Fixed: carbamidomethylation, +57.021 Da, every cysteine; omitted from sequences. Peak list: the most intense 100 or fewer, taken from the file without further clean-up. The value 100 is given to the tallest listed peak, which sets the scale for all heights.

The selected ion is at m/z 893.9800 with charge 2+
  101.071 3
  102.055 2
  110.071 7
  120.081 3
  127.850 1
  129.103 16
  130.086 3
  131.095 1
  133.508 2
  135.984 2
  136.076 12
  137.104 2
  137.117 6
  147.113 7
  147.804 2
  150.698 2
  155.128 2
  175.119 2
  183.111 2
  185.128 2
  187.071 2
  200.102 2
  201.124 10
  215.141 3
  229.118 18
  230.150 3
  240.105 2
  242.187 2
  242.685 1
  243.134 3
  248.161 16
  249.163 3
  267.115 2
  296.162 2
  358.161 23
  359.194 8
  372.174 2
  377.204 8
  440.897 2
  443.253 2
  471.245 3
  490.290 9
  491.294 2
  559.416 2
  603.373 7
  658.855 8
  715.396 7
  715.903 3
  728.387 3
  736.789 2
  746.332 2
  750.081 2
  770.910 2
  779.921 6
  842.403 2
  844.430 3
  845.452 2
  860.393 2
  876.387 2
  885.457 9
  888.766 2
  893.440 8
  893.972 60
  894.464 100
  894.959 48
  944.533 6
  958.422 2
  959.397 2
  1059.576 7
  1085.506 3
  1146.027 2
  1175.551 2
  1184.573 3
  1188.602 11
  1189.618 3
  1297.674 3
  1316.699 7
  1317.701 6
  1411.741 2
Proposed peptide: VEELKEDNQVLLETK (99%)
PTMs: none
Monoisotopic mass: 1785.9360 Da
Matched intensity: 55%
From protein: Girdin (CCDC88A, Q3V6T2)
Observed mass: 1785.945 Da
Peak assignments: immonium Q at 101.07; immonium E at 102.06; y1-H2O at 129.10; y1-NH3 at 130.09; y1 at 147.11; a2 at 201.12; internal-EL-CO at 215.14; b2 at 229.12; y2-H2O at 230.15; internal-LK at 242.19; internal-EL at 243.13; y2 at 248.16; y2 isotope at 249.16; b3 at 358.16; y3-H2O at 359.19; internal-EEL at 372.17; y3 at 377.20; a4 at 443.25; b4 at 471.25; y4 at 490.29; y4 isotope at 491.29; y5 at 603.37; y11^2 at 658.86; y12^2 at 715.40; y12^2 isotope at 715.90; b6 at 728.39; y13-H2O^2 at 770.91; y13^2 at 779.92; y14^2 at 844.43; prec-NH3^2 at 885.46; prec^2 at 893.97; y8 at 944.53; y9 at 1059.58; b9 at 1085.51; b10 at 1184.57; y10 at 1188.60; b11 at 1297.67; y11 at 1316.70; y11 isotope at 1317.70

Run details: Origin (species): Homo sapiens. Conditions of this sample: material: formalin-fixed paraffin-embedded tumor tissue; clinical group: diffuse large B-cell lymphoma; mixed: patient tumor and super-SILAC cell line standard; extract: tryptic peptides, strong anion exchange fractionation. The protease used was trypsin. Tandem mass spectra were obtained by HCD.